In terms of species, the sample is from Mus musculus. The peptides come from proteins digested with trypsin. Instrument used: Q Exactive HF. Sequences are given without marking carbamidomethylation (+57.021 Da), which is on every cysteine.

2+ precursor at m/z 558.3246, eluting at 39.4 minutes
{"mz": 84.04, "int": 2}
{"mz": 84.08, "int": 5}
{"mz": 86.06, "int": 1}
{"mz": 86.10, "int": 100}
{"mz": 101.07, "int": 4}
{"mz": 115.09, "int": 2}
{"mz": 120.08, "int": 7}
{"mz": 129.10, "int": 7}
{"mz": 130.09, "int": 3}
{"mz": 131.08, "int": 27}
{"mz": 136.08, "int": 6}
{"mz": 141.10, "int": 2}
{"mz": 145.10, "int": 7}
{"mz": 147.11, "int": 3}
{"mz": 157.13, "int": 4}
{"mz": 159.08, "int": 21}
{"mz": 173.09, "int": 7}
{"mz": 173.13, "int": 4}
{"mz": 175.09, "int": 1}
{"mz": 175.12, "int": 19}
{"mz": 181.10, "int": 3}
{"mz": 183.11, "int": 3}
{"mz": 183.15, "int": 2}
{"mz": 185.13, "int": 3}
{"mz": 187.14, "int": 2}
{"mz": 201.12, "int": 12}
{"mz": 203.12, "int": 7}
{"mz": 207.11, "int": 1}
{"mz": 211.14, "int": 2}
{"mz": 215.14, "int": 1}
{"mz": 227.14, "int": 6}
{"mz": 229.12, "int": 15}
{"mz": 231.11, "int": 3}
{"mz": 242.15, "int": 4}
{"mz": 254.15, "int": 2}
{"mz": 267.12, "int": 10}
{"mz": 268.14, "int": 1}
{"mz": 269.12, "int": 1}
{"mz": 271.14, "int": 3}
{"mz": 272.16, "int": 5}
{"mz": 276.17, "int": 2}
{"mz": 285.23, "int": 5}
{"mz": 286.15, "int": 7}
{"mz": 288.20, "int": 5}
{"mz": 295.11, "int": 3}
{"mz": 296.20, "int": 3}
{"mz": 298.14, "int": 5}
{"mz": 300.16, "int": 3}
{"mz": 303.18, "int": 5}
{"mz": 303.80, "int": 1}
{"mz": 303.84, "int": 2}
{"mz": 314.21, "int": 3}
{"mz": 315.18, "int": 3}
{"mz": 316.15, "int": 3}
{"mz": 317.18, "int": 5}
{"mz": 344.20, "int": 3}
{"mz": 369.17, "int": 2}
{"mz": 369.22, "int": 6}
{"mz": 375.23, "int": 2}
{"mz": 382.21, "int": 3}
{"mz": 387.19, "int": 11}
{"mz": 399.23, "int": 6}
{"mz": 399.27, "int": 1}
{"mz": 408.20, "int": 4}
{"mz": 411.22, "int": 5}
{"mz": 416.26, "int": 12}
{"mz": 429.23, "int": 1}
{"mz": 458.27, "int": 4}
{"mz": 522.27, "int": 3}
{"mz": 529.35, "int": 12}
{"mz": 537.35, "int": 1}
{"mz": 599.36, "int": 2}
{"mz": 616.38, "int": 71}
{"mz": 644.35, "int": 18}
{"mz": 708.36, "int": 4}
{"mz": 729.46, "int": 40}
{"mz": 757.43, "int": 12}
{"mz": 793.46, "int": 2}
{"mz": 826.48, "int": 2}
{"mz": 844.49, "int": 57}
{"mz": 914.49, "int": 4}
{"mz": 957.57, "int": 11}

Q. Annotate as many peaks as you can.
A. y1+ +R (175.12) | y2+ +Q (303.18) | y3+ +L (416.26) | y4+ +I (529.35) | y5+ +S (616.38) | y6+ +I (729.46) | y7+ +D (844.49) | y8+ +I (957.57) | b2+ +SA (159.08) | b3+ +I (272.16) | b4+ +D (387.19) | y2-NH3+ (286.15) | y3-NH3+ (399.23) | y5-NH3+ (599.36) | y7-H2O+ (826.48) | b3-H2O+ (254.15) | b4-H2O+ (369.17) | a2+ (131.08) | AI-CO internal (157.13) | IS-CO internal (173.13) | IS-H2O internal (183.11) | AI internal (185.13) | IS internal (201.12) | ID internal (229.12) | LQ internal (242.15) | ISI-H2O internal (296.20) | DIS-H2O internal (298.14) | AID internal (300.16) | ISI internal (314.21) | DIS internal (316.15) | IDIS internal (429.23) | imm. Q-NH3 (84.04) | imm. L/I (86.10) | imm. Q (101.07)

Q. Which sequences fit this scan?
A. SAIDISILQR (99%)